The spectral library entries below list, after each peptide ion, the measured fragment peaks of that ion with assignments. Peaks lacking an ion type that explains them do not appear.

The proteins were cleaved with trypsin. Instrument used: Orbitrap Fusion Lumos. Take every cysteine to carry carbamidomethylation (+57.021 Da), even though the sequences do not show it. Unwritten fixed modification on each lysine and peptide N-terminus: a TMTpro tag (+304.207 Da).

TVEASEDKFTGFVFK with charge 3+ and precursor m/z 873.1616
BEGIN PEAKS
[305.214,34] "intact tag"
[406.262,52] "b1"
[451.320,91] "y1"
[505.330,23] "b2"
[598.388,100] "y2"
[634.373,51] "b3"
[697.457,52] "y3"
[705.410,28] "b4"
[734.909,39] "b8 2+"
[791.487,47] "y8 2+"
[808.445,29] "b9 2+"
[858.969,22] "b10 2+"
[867.492,32] "p-NH3 3+"
[901.547,54] "y5"
[921.482,16] "b6"
[961.014,35] "b12 2+"
[961.513,54] "b12 2+ iso1"
[1002.594,40] "y6"
[1010.548,32] "b13 2+"
[1036.510,69] "b7"
[1149.658,24] "y7"
END PEAKS
P(correct): 99%

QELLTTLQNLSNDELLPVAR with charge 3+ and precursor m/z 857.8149
BEGIN PEAKS
[175.118,6] "y1"
[197.128,6] "internal PV"
[243.109,6] "internal QN"
[246.156,7] "y2"
[356.191,6] "internal LQN"
[425.248,10] "y4-NH3"
[433.273,7] "b1"
[442.276,100] "y4"
[555.360,25] "y5"
[562.315,36] "b2"
[647.408,6] "a3"
[668.444,14] "y6"
[675.399,64] "b3"
[788.483,47] "b4"
[797.485,17] "y7"
[871.522,12] "b5-H2O"
[889.530,26] "b5"
[912.514,11] "y8"
[972.567,27] "b6-H2O"
[990.578,18] "b6"
[1026.556,17] "y9"
[1085.652,9] "b7-H2O"
[1103.665,10] "b7"
[1113.587,45] "y10"
[1226.671,12] "y11"
[1231.718,7] "b8"
[1323.688,5] "y12-NH3"
[1340.710,16] "y12"
[1451.744,6] "y13-NH3"
[1468.767,8] "y13"
END PEAKS
P(correct): 99%